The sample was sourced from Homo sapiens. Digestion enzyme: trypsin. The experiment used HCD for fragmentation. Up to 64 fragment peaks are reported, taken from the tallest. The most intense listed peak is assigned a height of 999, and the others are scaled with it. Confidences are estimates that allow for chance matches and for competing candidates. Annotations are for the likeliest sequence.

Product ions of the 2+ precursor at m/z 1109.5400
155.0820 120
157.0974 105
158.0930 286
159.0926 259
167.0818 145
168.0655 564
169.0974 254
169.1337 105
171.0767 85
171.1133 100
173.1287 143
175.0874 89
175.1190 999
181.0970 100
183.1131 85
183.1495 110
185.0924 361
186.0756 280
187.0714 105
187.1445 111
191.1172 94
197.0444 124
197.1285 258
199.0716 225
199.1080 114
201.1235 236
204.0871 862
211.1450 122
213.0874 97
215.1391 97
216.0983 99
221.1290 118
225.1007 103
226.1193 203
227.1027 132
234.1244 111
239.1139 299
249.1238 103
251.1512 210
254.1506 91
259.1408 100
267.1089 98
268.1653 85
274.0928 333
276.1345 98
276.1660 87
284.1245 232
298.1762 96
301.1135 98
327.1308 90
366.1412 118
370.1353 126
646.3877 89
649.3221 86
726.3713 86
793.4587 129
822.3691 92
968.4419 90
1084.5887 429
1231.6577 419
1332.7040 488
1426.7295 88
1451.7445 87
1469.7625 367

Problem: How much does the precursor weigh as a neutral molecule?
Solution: 2217.065 Da, which is the difference m/z − 1.00728 multiplied by 2.

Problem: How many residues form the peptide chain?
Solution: 21 amino acid residues.

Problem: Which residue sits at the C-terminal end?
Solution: That is arginine (R).

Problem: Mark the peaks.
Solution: 158.0930 y1-NH3, 175.1190 y1, 187.0714 b2, 216.0983 a3, 259.1408 y2-NH3, 276.1345 int. FGA, 276.1660 y2, 301.1135 b4, 370.1353 b5-H2O, 646.3877 y6, 726.3713 y13-H2O++, 793.4587 y7, 1084.5887 y10, 1231.6577 y11, 1332.7040 y12, 1451.7445 y13-H2O, 1469.7625 y13

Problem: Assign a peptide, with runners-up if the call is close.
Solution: DAGGSM(ox)TIHTFGAYFGLTVTR [0.99]

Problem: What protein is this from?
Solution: Ammonium transporter Rh type C (RHCG, Q9UBD6), residues 177 to 197.

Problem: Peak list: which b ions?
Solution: b2 and b4.